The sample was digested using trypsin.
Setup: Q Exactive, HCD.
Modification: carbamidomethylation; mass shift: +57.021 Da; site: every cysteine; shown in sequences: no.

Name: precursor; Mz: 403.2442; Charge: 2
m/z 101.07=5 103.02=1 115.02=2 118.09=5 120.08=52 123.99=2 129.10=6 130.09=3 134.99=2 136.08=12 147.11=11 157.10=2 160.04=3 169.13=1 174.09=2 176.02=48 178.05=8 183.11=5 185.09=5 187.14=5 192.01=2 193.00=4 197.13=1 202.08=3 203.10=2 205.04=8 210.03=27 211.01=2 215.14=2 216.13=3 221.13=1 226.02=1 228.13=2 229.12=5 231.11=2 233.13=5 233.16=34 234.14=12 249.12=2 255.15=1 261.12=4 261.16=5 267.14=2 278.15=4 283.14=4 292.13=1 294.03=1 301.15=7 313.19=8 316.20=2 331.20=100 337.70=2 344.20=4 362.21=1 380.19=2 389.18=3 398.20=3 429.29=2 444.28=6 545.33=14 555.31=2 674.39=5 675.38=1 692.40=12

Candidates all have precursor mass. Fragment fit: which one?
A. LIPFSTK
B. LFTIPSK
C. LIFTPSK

B, namely LFTIPSK. Tally of matched b and y ions: 2 for A, 8 for B and 4 for C.

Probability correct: 99%
What each peak is: {"imm. F": 120.08, "y_1-H2O+": 129.10, "y_1-NH3+": 130.09, "y_1+": 147.11, "int PS-CO": 157.10, "int PS": 185.09, "int TI-CO": 187.14, "int TI-H2O": 197.13, "int TI": 215.14, "y_2-H2O+": 216.13, "int FT-CO": 221.13, "int FT-H2O": 231.11, "a_2+": 233.16, "y_2+": 234.14, "int FT": 249.12, "b_2+": 261.16, "y_3-H2O+": 313.19, "y_3+": 331.20, "y_6-H2O++": 337.70, "b_3-H2O+": 344.20, "b_3+": 362.21, "y_4+": 444.28, "y_5+": 545.33, "y_6-H2O+": 674.39, "y_6+": 692.40}